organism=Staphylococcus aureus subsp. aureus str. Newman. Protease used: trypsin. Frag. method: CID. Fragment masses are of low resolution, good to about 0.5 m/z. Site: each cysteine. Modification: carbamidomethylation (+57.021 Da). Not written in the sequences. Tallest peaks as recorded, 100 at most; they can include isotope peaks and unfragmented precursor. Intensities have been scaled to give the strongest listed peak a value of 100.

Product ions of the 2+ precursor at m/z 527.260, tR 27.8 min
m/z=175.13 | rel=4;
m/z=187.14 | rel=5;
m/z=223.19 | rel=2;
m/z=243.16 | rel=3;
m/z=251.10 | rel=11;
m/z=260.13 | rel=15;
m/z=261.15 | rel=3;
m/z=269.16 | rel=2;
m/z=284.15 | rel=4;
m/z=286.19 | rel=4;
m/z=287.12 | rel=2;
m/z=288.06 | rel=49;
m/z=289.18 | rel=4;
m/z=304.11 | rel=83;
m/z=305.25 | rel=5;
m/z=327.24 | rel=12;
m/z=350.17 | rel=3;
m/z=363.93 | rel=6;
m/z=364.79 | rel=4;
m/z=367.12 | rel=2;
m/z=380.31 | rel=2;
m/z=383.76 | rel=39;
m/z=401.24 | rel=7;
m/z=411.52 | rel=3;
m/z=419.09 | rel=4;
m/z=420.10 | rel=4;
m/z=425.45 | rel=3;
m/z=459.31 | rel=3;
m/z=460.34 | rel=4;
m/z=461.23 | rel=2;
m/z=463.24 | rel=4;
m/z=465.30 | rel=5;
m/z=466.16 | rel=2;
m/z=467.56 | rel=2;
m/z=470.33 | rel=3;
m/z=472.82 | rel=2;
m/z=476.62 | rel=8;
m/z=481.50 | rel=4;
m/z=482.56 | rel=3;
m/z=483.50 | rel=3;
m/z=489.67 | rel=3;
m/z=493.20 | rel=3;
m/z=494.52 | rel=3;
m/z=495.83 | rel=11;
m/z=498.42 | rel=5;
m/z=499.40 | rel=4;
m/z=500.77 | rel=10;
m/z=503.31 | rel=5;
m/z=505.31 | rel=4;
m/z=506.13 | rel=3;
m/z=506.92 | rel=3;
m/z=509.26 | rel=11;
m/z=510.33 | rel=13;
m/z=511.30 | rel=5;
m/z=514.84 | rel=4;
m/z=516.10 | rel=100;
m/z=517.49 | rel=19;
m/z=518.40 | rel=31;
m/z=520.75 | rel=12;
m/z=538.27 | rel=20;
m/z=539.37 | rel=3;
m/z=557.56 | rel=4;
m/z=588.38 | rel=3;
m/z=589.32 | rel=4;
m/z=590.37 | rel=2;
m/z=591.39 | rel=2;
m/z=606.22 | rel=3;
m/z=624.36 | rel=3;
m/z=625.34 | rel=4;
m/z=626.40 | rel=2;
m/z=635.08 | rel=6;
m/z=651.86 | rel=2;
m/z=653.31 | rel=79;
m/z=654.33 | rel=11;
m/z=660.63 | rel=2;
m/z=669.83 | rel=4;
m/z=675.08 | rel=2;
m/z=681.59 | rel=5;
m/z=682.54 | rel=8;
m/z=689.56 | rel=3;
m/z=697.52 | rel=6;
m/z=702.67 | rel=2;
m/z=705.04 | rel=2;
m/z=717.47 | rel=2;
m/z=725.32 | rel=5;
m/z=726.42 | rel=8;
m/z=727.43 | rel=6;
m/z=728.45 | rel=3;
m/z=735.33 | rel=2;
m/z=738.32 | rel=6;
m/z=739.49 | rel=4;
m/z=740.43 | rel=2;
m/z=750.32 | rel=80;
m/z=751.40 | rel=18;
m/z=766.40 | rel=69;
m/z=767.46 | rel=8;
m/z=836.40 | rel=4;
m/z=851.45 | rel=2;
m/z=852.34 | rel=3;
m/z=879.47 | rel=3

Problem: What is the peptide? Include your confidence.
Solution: TWIHPDER [high]

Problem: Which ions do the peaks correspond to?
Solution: 175.13 y1; 260.13 a2; 288.06 b2; 304.11 y2; 327.24 y5 2+; 383.76 y6 2+; 419.09 y3; 476.62 y7 2+; 516.10 y4; 518.40 p-H2O 2+; 538.27 b4; 539.37 b4 isotope; 653.31 y5; 654.33 y5 isotope; 750.32 b6; 751.40 b6 isotope; 766.40 y6; 767.46 y6 isotope; 879.47 b7

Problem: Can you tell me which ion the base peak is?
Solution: mz=516.10; ion=y4; description=the last 4 residues (PDER), charge 1+

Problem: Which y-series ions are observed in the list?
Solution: y1, y2, y3, y4, y5, y6 and y7.

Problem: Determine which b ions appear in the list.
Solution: b2, b4, b6 and b7.

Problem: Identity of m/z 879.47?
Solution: The ion b7 accounts for m/z 879.47: the first 7 residues (TWIHPDE), charge 1+.